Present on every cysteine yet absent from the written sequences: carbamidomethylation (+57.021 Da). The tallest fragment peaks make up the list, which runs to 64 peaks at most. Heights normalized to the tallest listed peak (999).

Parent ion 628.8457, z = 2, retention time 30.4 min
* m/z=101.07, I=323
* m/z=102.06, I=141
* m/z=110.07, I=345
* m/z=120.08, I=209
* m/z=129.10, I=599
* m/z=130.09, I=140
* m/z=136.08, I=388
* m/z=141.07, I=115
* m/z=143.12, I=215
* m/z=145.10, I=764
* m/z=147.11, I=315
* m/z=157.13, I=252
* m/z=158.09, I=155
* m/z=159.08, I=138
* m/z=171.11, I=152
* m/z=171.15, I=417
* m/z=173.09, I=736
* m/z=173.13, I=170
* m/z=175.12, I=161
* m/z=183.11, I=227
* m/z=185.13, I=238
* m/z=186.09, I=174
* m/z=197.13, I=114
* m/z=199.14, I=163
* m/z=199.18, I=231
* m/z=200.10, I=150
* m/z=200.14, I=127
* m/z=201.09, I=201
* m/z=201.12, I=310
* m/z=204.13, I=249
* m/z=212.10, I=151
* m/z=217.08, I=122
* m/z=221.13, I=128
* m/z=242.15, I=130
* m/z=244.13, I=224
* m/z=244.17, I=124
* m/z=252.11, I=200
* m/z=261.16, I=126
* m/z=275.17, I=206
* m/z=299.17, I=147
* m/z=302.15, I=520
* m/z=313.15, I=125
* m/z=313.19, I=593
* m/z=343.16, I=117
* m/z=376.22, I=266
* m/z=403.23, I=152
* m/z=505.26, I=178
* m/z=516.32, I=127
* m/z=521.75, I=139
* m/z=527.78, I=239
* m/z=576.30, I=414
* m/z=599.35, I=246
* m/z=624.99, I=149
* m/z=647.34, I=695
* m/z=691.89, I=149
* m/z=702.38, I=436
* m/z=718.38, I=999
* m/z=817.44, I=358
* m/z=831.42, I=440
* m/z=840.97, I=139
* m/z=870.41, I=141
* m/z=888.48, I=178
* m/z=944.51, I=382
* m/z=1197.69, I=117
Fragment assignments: 147.11 is y1 +K, 403.23 is y4 +ANA, 516.32 is y5 +L, 702.38 is y7 +GE, 831.42 is y8 +E, 944.51 is y9 +L, 185.13 is b2 +IA, 313.19 is b3 +Q, 129.10 is y1-H2O, 130.09 is y1-NH3, 200.14 is y2-H2O, 201.12 is y2-NH3, 527.78 is y10-H2O²⁺, 157.13 is a2, 299.17 is int. LAN, 101.07 is imm Q, 102.06 is imm E
Assignment: IAQLEGELANAK, probability 99%
Elemental formula: C54H93N15O19 | Theoretical neutral mass: 1255.6772 Da | Share of listed intensity explained: 30% | Backbone bonds with an ion: 7 of 11 | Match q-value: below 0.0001 | Neutral mass: 1255.677 Da | Order taken from the database: I1-A2, G6-E7, A9-A11

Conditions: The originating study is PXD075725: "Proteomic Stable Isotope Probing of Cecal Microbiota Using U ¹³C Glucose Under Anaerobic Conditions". Digestion enzyme: trypsin. The peptide ions were fragmented by HCD; the mass spectrometer was Orbitrap Fusion Lumos.